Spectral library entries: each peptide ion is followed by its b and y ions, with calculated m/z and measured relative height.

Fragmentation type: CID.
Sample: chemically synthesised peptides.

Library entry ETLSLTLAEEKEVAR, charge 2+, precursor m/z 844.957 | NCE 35
    246.156 ... 0.02 y2
    344.182 ... 0.02 b3
    345.224 ... 0.12 y3
    431.214 ... 0.03 b4
    474.267 ... 0.20 y4
    544.298 ... 0.05 b5
    573.312 ... 0.11 y10++
    602.362 ... 0.28 y5
    629.854 ... 0.07 y11++
    645.345 ... 0.04 b6
    673.370 ... 0.34 y12++
    722.383 ... 0.13 b13++
    729.912 ... 0.37 y13++
    731.405 ... 0.39 y6
    757.901 ... 0.01 b14++
    758.429 ... 0.03 b7
    780.436 ... 0.17 y14++
    829.467 ... 0.06 b8
    860.447 ... 0.47 y7
    931.484 ... 1.00 y8
    958.509 ... 0.03 b9
    1044.568 ... 0.57 y9
    1087.552 ... 0.03 b10
    1145.616 ... 0.79 y10
    1215.647 ... 0.04 b11
    1258.700 ... 0.16 y11
    1344.689 ... 0.09 b12
    1345.732 ... 0.20 y12
    1443.758 ... 0.04 b13
    1458.816 ... 0.03 y13
    1514.795 ... 0.04 b14

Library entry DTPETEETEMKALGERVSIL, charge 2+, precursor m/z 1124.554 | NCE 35
    544.225 ... 0.02 b5
    587.388 ... 0.12 y5
    673.268 ... 0.02 b6
    716.430 ... 0.06 y6
    723.903 ... 0.03 y13++
    738.332 ... 0.03 b13++
    766.843 ... 0.03 b14++
    773.452 ... 0.46 y7
    788.424 ... 0.03 y14++
    802.310 ... 0.06 b7
    831.364 ... 0.02 b15++
    852.945 ... 0.06 y15++
    886.536 ... 0.36 y8
    903.358 ... 0.24 b8
    909.415 ... 0.09 b16++
    957.573 ... 0.52 y9
    958.949 ... 0.25 b17++
    967.991 ... 0.05 y17++
    1002.465 ... 0.09 b18++
    1016.517 ... 1.00 y18++
    1032.400 ... 0.09 b9
    1059.007 ... 0.39 b19++
    1067.041 ... 0.78 y19++
    1085.668 ... 0.25 y10
    1163.441 ... 0.07 b10
    1216.708 ... 0.28 y11
    1291.536 ... 0.02 b11
    1345.751 ... 0.17 y12
    1362.573 ... 0.15 b12
    1446.798 ... 0.24 y13
    1475.657 ... 0.15 b13
    1532.678 ... 0.02 b14
    1575.841 ... 0.14 y14
    1661.721 ... 0.03 b15
    1704.884 ... 0.06 y15
    1805.931 ... 0.04 y16
    1934.974 ... 0.01 y17

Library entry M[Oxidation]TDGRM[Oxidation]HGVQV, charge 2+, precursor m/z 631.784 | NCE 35
    246.145 ... 0.06 y2
    249.090 ... 0.03 b2
    345.213 ... 0.01 y3
    364.117 ... 0.03 b3
    450.229 ... 0.07 y8++
    459.681 ... 0.04 b8++
    507.743 ... 0.06 y9++
    509.216 ... 0.15 b9++
    539.294 ... 0.06 y5
    558.267 ... 0.06 y10++
    573.245 ... 1.00 b10++
    577.240 ... 0.09 b5
    724.275 ... 0.04 b6
    861.334 ... 0.15 b7
    899.452 ... 0.09 y8
    918.356 ... 0.03 b8
    1017.424 ... 0.16 b9